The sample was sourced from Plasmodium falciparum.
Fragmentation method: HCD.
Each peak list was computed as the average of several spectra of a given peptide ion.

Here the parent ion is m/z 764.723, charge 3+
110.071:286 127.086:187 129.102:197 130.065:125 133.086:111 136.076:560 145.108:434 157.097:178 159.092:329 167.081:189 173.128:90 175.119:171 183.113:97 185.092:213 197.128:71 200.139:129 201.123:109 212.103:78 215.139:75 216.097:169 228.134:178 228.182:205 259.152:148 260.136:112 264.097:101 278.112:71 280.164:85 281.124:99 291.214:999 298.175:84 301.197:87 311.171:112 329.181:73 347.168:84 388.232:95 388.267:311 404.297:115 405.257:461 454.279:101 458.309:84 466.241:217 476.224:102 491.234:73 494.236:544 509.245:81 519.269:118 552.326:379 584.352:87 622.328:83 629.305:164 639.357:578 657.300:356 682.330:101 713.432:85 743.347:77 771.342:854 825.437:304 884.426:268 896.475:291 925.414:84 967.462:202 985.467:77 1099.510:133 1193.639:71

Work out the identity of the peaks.
136.076 -> imm. Y, 145.108 -> intact tag, 157.097 -> PS-CO internal, 159.092 -> imm. W, 167.081 -> PS-H2O internal, 173.128 -> SI-CO internal, 183.113 -> SI-H2O internal, 185.092 -> PS internal, 197.128 -> LT-H2O internal, 200.139 -> NL-CO internal, 201.123 -> SI internal, 212.103 -> NP internal, 215.139 -> LT internal, 216.097 -> TN internal, 228.134 -> NL internal, 260.136 -> b1, 278.112 -> YN internal, 280.164 -> PSI-H2O internal, 291.214 -> y1, 298.175 -> PSI internal, 311.171 -> NLT-H2O internal, 329.181 -> NLT internal, 347.168 -> b2, 388.232 -> y2-NH3, 405.257 -> y2, 466.241 -> a3, 476.224 -> b3-H2O, 494.236 -> b3, 552.326 -> y3, 622.328 -> y4-NH3, 629.305 -> a4, 639.357 -> y4, 657.300 -> b4, 743.347 -> a5, 771.342 -> b5, 825.437 -> y5, 884.426 -> b6, 896.475 -> y6, 967.462 -> b7-H2O, 985.467 -> b7, 1099.510 -> b8, 1193.639 -> y9

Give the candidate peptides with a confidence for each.
[iTRAQ4plex]-DSFYNLTNPSIAWSFNK[iTRAQ4plex], firm

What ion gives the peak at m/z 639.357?
The ion observed at m/z 639.357 is y4. It represents the last 4 residues (SFNK), charge 1+.

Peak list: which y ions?
y1, y2, y3, y4, y5, y6 and y9.